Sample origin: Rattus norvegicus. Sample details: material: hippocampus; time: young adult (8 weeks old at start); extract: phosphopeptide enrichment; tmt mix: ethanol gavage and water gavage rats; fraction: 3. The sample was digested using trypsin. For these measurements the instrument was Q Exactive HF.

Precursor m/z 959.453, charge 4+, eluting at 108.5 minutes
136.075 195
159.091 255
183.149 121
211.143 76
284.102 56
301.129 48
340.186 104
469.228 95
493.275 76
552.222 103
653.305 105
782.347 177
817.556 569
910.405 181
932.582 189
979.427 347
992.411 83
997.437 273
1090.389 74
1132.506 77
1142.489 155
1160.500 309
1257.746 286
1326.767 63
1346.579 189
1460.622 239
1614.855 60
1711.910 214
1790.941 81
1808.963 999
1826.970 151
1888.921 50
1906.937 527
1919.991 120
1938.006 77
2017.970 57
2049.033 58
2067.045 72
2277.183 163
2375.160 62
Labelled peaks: {"817.556": "y4", "932.582": "y5", "1257.746": "y8", "1906.937": "y13", "2375.160": "y17", "493.275": "b2", "653.305": "b3", "782.347": "b4", "910.405": "b5", "997.437": "b6", "1160.500": "b7", "1346.579": "b8", "1460.622": "b9", "1326.767": "y9-H3PO4", "1614.855": "y11-H3PO4", "1711.910": "y12-H3PO4", "1808.963": "y13-H3PO4", "1888.921": "y13-H2O", "1938.006": "y14-H3PO4", "2017.970": "y14-H2O", "2067.045": "y15-H3PO4", "2277.183": "y17-H3PO4", "979.427": "b6-H2O", "1142.489": "b7-H2O", "1132.506": "a7", "183.149": "internal-PL-CO", "211.143": "internal-PL", "301.129": "internal-WN", "340.186": "internal-PLE", "469.228": "internal-PLEE", "136.075": "imm Y", "159.091": "imm W"}
Match: [TMTpro]-GMC[Carbamidomethyl]EQSYWNPLEEPPC[Carbamidomethyl]QS[Phospho]PLDDPLRK[TMTpro] (very high, 99%)
Mods: a TMTpro tag on the N-terminus, carbamidomethylation on C3, carbamidomethylation on C16, phosphorylation on S18 and a TMTpro tag on K26
Chemical formula: C151[13C]14H255N38[15N]4O54PS3
Intensity explained: 90%
Bonds covered: 12 of 25
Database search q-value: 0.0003
Protein match: Tetratricopeptide repeat protein 7B (Ttc7b, A0A8I6A7F1)
Protein positions: 272-297
Species: Rattus norvegicus
Order taken from the database: G1-M2, P10-E13, P14-S18, P19-D21, P23-K26